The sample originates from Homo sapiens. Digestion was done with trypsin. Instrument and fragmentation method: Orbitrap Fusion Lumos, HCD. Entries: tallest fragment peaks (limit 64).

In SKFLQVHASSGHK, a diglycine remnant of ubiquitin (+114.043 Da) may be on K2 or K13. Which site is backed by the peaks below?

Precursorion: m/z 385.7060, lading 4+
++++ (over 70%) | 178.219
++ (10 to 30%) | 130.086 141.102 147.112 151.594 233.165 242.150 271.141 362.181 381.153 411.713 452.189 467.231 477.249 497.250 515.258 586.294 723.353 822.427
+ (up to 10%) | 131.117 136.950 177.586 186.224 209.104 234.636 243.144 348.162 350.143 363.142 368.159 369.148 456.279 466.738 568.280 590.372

The site is K2: SK(gg)FLQVHASSGHK. K2 fits y1 at 147.112, y7 2+ at 362.181 and y6 at 586.294; the alternative, K13, fails to.

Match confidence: 0.99
What each peak is:
| m/z | ion |
|---|---|
| 147.112 | y1 |
| 515.258 | y5 |
| 586.294 | y6 |
| 723.353 | y7 |
| 362.181 | y7 2+ |
| 822.427 | y8 |
| 411.713 | y8 2+ |
| 477.249 | b3 |
| 130.086 | y1-NH3 |
| 497.250 | y5-H2O |
| 568.280 | y6-H2O |
| 466.738 | y9-H2O 2+ |
| 467.231 | y9-NH3 2+ |